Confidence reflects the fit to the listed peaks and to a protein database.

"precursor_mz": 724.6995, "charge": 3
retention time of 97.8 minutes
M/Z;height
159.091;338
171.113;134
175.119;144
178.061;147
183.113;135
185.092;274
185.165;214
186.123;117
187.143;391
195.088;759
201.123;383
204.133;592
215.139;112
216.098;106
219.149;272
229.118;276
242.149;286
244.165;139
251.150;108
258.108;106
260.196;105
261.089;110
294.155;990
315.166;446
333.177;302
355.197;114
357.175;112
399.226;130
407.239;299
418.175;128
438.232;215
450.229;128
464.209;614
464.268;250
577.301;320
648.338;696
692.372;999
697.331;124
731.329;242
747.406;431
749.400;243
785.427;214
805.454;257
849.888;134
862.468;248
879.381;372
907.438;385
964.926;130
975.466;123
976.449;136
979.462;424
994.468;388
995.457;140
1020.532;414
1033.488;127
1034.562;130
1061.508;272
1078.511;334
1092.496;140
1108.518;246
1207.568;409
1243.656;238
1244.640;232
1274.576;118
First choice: GHVIGIDLGTTNSC(cam)VAIMEGK
Confidence: high, 99%
Calculated monoisotopic mass: 2171.0715 Da; Explained intensity: 52%; Backbone bonds with an ion: 15 of 20; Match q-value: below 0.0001; Source protein: DnaK (MEDL_37204, A0A8S3T4L3); Location: 51-71; Organism: Mytilus edulis; Precursor neutral mass: 2171.077 Da
Ions assigned:
m/z 692.372: b(7)
m/z 294.155: b(3)
m/z 195.088: b(2)
m/z 648.338: y(6)
m/z 204.133: y(2)
m/z 315.166: y(3)-H2O
m/z 747.406: y(7)
m/z 994.468: y(9)
m/z 907.438: y(8)
m/z 201.123: internal-ID-CO
m/z 577.301: y(5)
m/z 333.177: y(3)
m/z 407.239: b(4)
m/z 229.118: internal-ID
m/z 805.454: b(8)
m/z 464.268: b(5)
m/z 862.468: b(9)
m/z 1108.518: y(10)
m/z 976.449: y(9)-H2O
m/z 171.113: internal-IG
m/z 399.226: internal-IGID
m/z 418.175: internal-SC(cam)VA
m/z 186.123: y(2)-H2O
m/z 261.089: internal-ME
m/z 216.098: internal-TN

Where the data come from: The sample comes from Mytilus edulis. The study tests how isolated mitochondria of the blue mussel respond to acute hypoxia-reoxygenation stress (10 min anoxia then 15 min reoxygenation) compared with normoxic controls. Enriched mitochondrial phosphoproteins were analysed by label-free LC-MS/MS in five biological replicates per condition. Sample conditions: material: digestive gland mitochondria; extract: phosphoprotein enrichment; treatment: hypoxia-reoxygenation (10 min anoxia, 15 min reoxygenation). The peptides result from digestion with trypsin. Spectrometer: Q Exactive.